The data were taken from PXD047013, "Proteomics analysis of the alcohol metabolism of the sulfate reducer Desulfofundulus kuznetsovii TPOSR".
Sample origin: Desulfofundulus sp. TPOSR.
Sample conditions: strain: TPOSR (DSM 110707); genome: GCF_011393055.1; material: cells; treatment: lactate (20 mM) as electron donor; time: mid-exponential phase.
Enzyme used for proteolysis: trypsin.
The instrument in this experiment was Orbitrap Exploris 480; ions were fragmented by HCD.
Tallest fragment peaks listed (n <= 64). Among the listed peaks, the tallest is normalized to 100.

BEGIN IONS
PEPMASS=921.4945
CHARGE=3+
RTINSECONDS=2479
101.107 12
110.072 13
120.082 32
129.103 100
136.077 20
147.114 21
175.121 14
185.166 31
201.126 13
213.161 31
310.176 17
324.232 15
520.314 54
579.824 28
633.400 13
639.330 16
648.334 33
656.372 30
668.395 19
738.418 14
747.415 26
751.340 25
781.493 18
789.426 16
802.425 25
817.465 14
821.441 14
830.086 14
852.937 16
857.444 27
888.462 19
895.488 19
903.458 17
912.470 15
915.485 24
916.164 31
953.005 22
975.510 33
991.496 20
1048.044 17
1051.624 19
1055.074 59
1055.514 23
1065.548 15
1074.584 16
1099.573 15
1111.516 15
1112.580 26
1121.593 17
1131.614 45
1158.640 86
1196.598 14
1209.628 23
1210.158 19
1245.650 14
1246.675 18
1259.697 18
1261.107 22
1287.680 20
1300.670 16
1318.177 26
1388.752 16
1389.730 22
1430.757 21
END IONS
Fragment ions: 101.107 (a1), 120.082 (F immonium), 129.103 (y1-H2O), 136.077 (Y immonium), 147.114 (y1), 310.176 (y2), 324.232 (PII internal), 520.314 (y4), 579.824 (y10^2), 633.400 (y5), 639.330 (PGAWNL internal), 668.395 (b6), 781.493 (b7), 802.425 (b14^2), 915.485 (prec-NH3^3), 1112.580 (b20-H2O^2), 1121.593 (b20^2), 1158.640 (y10), 1245.650 (b11), 1287.680 (y11)
Candidate peptides: {"KSEPIIIFMADKTEPGAWNLPLYK as its M+1 isotope": "low"}
Measured neutral mass: 2761.462 Da (M+1 peak)